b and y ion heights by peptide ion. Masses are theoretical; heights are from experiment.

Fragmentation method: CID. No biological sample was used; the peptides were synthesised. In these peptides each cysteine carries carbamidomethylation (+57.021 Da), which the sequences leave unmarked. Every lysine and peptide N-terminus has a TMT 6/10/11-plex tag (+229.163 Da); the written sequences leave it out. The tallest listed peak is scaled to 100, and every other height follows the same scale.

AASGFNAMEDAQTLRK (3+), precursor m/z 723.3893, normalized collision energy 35
301.207 = 7 = b1
323.234 = 1 = y3 2+
372.244 = 6 = b2
373.758 = 2 = y4 2+
376.276 = 13 = y1
437.787 = 1 = y5 2+
459.276 = 5 = b3
473.306 = 100 = y6 2+
516.298 = 9 = b4
530.819 = 16 = y7 2+
532.377 = 4 = y2
595.341 = 2 = y8 2+
645.461 = 2 = y3
660.861 = 5 = y9 2+
663.366 = 7 = b5
696.379 = 8 = y10 2+
746.509 = 3 = y4
753.401 = 8 = y11 2+
777.409 = 10 = b6
826.935 = 3 = y12 2+
848.446 = 15 = b7
855.446 = 12 = y13 2+
874.567 = 2 = y5
896.946 = 11 = b15 2+
898.962 = 21 = y14 2+
934.480 = 28 = y15 2+
945.604 = 8 = y6
979.487 = 6 = b8
1060.631 = 3 = y7
1108.529 = 7 = b9
1189.674 = 3 = y8
1223.556 = 28 = b10
1294.594 = 2 = b11
1320.714 = 1 = y9
1422.652 = 1 = b12
1505.794 = 1 = y11

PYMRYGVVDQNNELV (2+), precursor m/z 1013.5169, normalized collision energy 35
490.286 = 2 = b2
548.794 = 2 = b7 2+
598.328 = 2 = b8 2+
621.327 = 2 = b3
655.842 = 64 = b9 2+
716.357 = 4 = y6
719.871 = 5 = b10 2+
768.877 = 5 = y13 2+
776.893 = 6 = b11 2+
777.428 = 10 = b4
833.914 = 26 = b12 2+
850.409 = 1 = y14 2+
898.435 = 100 = b13 2+
930.453 = 1 = y8
940.491 = 10 = b5
954.977 = 75 = b14 2+
997.513 = 5 = b6
1096.581 = 7 = b7
1195.650 = 11 = b8
1310.677 = 38 = b9
1405.707 = 2 = y12
1438.735 = 2 = b10
1536.748 = 2 = y13
1552.778 = 2 = b11

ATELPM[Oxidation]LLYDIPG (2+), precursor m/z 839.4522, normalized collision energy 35
301.207 = 10 = b1
531.298 = 10 = b3
564.266 = 15 = y5
644.382 = 70 = b4
677.350 = 10 = y6
741.434 = 15 = b5
790.435 = 30 = y7
888.470 = 25 = b6
1001.554 = 30 = b7
1034.523 = 5 = y9
1114.638 = 45 = b8
1277.701 = 10 = b9
1392.728 = 30 = b10
1505.812 = 100 = b11

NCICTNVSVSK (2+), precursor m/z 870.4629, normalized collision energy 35
344.213 = 17 = b1
376.276 = 41 = y1
463.308 = 65 = y2
504.244 = 56 = b2
562.376 = 15 = y3
617.328 = 38 = b3
649.408 = 100 = y4
698.860 = 5 = y10 2+
748.477 = 40 = y5
777.359 = 41 = b4
862.520 = 71 = y6
878.406 = 13 = b5
963.567 = 67 = y7
992.449 = 49 = b6
1091.518 = 61 = b7
1123.598 = 82 = y8
1178.550 = 28 = b8
1236.682 = 31 = y9
1277.618 = 23 = b9
1364.650 = 22 = b10
1396.713 = 24 = y10

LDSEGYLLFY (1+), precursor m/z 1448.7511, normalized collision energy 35
458.281 = 9 = b2
545.313 = 3 = b3
674.356 = 12 = b4
731.377 = 10 = b5
894.441 = 40 = b6
1007.525 = 68 = b7
1120.609 = 100 = b8
1267.677 = 75 = b9

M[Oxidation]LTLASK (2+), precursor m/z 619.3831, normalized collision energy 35
377.206 = 100 = b1
463.308 = 100 = y2
534.345 = 100 = y3
647.429 = 100 = y4
748.477 = 100 = y5
861.561 = 100 = y6

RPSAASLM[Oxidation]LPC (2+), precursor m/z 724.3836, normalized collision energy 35
276.101 = 87 = y2
386.271 = 12 = b1
389.185 = 13 = y3
400.235 = 2 = b6 2+
456.777 = 7 = b7 2+
483.324 = 1 = b2
530.295 = 89 = b8 2+
536.221 = 1 = y4
586.837 = 100 = b9 2+
635.363 = 20 = b10 2+
641.393 = 7 = b4
649.305 = 3 = y5
712.430 = 11 = b5
799.462 = 5 = b6
912.546 = 17 = b7
1059.582 = 20 = b8
1062.496 = 10 = y10
1172.666 = 77 = b9

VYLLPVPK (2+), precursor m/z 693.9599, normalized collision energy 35
329.239 = 11 = b1
376.276 = 13 = y1
473.328 = 64 = y2
492.302 = 15 = b2
572.397 = 3 = y3
605.386 = 47 = b3
669.450 = 100 = y4
718.470 = 68 = b4
782.534 = 15 = y5
815.523 = 3 = b5
895.618 = 8 = y6
914.591 = 21 = b6
1011.644 = 1 = b7
1058.681 = 15 = y7

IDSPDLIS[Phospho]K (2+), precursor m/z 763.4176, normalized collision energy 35
343.254 = 14 = b1
376.276 = 74 = y1
442.738 = 6 = y5 2+
458.281 = 100 = b2
491.265 = 6 = y6 2+
534.781 = 43 = y7 2+
543.274 = 9 = y2
545.313 = 26 = b3
592.294 = 6 = y8 2+
642.366 = 9 = b4
656.358 = 17 = y3
757.393 = 6 = b5
769.442 = 6 = y4
870.477 = 9 = b6
884.469 = 9 = y5
981.522 = 9 = y6
983.561 = 17 = b7
1068.554 = 26 = y7
1150.559 = 14 = b8
1183.581 = 9 = y8